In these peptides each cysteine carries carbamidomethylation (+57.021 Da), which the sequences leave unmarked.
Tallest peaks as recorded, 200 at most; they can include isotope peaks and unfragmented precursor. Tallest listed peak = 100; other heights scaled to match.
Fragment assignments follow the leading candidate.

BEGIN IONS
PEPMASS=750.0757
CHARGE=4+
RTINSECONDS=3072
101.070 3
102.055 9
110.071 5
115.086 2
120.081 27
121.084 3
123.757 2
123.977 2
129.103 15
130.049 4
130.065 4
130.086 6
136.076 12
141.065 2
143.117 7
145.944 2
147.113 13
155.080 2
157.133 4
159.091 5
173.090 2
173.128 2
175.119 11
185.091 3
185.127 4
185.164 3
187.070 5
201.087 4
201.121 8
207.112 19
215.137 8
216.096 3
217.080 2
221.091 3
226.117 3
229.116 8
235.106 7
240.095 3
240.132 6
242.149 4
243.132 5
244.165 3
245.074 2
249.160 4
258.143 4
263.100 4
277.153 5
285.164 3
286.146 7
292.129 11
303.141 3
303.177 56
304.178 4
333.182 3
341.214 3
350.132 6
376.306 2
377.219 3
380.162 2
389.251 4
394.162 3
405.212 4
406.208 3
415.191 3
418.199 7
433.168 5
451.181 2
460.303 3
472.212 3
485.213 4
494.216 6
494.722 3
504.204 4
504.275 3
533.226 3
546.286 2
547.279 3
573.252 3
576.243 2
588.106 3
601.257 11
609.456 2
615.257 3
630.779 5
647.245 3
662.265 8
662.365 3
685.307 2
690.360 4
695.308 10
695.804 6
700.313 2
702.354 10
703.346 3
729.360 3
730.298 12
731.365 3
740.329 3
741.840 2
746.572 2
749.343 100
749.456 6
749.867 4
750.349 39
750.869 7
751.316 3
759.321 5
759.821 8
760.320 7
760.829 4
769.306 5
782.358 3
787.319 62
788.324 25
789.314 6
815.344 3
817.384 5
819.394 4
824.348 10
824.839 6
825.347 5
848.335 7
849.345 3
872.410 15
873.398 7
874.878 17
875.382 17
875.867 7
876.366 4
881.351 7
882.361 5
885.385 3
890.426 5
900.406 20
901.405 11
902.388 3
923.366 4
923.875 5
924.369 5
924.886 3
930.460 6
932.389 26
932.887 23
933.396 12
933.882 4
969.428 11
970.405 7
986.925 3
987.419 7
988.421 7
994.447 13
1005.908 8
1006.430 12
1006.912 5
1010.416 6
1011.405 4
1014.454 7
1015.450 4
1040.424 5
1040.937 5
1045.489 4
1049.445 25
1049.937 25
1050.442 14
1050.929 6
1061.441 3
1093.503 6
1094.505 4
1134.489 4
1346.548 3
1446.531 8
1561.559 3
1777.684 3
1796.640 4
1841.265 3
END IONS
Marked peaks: 175.119 y1 +R, 303.177 y2 +Q, 418.199 y3 +D, 533.226 y4 +D, 662.265 y5 +E, 848.335 y6 +W, 630.779 y9^2+ +RQQ, 695.308 y10^2+ +E, 759.821 y11^2+ +E, 824.348 y12^2+ +E, 874.878 y13^2+ +T, 932.389 y14^2+ +D, 1005.908 y15^2+ +F, 1049.445 y16^2+ +S, 286.146 b2 +RE, 415.191 b3 +E, 472.212 b4 +G, 601.257 b5 +E, 730.298 b6 +E, 787.319 b7 +G, 394.162 b7^2+, 900.406 b8 +I, 987.419 b9 +S, 494.216 b9^2+, 1134.489 b10 +F, 740.329 b13^2+ +DTE, 285.164 y2-H2O, 815.344 y12-H2O^2+, 923.366 y14-H2O^2+, 1040.424 y16-H2O^2+, 292.129 b5-H2O^2+, 769.306 b7-H2O, 969.428 b9-H2O, 970.405 b9-NH3, 485.213 b9-H2O^2+, 759.321 a7, 872.410 a8, 173.128 IS-CO internal, 187.070 EG internal, 201.121 IS internal, 207.112 SF-CO internal, 217.080 DT internal, 235.106 SF internal, 240.132 GIS-H2O internal, 245.074 ED internal, 258.143 GIS internal, 263.100 FD internal, 350.132 SFD internal, 405.212 GISF internal, 451.181 SFDT internal, 101.070 Q immonium, 102.055 E immonium, 120.081 F immonium, 159.091 W immonium, 121.084 F immonium 13C, 304.178 y2 13C, 494.722 b9^2+ 13C, 695.804 y10^2+ 13C, 760.320 y11^2+ 13C, 788.324 b7 13C, 849.345 y6 13C, 875.382 y13^2+ 13C, 901.405 b8 13C, 923.875 y14-H2O^2+ 13C, 924.369 y14-H2O^2+ 13C2, 932.887 y14^2+ 13C, 933.396 y14^2+ 13C2, 988.421 b9 13C
Sequence: REEGEEGISFDTEEERQQWEDDQR, firm
Modifications: none
Formula: C122H181N37O52
Precursor mass error: +2.7 ppm
Intensity explained: 51%
Species: Homo sapiens
Observed mass: 2996.274 Da

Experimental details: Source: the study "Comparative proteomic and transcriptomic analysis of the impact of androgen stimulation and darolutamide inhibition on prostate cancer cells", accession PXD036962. The origin of the sample is Homo sapiens. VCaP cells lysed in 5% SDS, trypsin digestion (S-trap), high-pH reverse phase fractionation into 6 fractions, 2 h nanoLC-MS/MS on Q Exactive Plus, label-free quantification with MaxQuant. Recorded for this sample: strain: VCaP; material: prostate cancer cell line. The digestion used trypsin. The spectra come from Q Exactive Plus, and fragmentation was by HCD.